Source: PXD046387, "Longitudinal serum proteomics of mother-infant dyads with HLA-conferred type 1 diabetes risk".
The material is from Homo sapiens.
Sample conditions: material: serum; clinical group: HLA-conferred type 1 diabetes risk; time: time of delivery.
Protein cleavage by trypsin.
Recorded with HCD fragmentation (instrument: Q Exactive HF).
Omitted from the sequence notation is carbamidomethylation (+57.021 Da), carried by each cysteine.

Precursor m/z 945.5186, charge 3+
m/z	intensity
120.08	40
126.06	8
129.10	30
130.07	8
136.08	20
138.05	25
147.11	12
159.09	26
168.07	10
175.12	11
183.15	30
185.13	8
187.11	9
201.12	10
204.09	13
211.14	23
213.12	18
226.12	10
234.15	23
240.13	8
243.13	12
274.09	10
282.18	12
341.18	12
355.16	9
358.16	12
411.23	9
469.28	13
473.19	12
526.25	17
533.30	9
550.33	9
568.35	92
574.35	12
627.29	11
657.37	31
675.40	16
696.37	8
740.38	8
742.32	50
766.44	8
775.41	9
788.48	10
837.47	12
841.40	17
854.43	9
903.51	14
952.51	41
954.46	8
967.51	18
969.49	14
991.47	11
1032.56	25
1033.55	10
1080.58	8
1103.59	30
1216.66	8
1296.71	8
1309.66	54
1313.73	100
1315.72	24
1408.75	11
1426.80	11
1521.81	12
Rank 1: [Formyl]-LAQKVPTADLEDVLPLAEDITNILSK
Match confidence: strong
PTMs: formylation on the N-terminus
Elemental formula: C126H212N30O43
Theoretical neutral mass: 2833.5325 Da
Precursor error: +0.5 ppm
Intensity explained: 66%
Bonds covered: 20 of 25
Protein's organism: Homo sapiens
Marked peaks:
120.08	40	?
126.06	8	?
129.10	30	y1-H2O+
130.07	8	?
136.08	20	?
138.05	25	?
147.11	12	y1+
159.09	26	?
168.07	10	?
175.12	11	?
183.15	30	LP-CO internal
185.13	8	a2+
187.11	9	?
201.12	10	LS internal
204.09	13	?
211.14	23	LP internal
213.12	18	b2+
226.12	10	?
234.15	23	y2+
240.13	8	?
243.13	12	LE internal
274.09	10	?
282.18	12	PLA internal
341.18	12	b3+
355.16	9	?
358.16	12	DLE internal
411.23	9	?
469.28	13	b4+
473.19	12	DLED internal
526.25	17	PLAED internal
533.30	9	b10++
550.33	9	b5-H2O+
568.35	92	b5+
574.35	12	y5+
627.29	11	PTADLE internal
657.37	31	y12++
675.40	16	y6+
696.37	8	b13-NH3++
740.38	8	?
742.32	50	?
766.44	8	b7+
775.41	9	?
788.48	10	y7+
837.47	12	b8+
841.40	17	?
854.43	9	?
903.51	14	y8+
952.51	41	b9+
954.46	8	?
967.51	18	?
969.49	14	?
991.47	11	?
1032.56	25	y9+
1033.55	10	?
1080.58	8	b20++
1103.59	30	y10+
1216.66	8	y11+
1296.71	8	y12-NH3+
1309.66	54	b12+
1313.73	100	y12+
1315.72	24	?
1408.75	11	b13+
1426.80	11	y13+
1521.81	12	b14+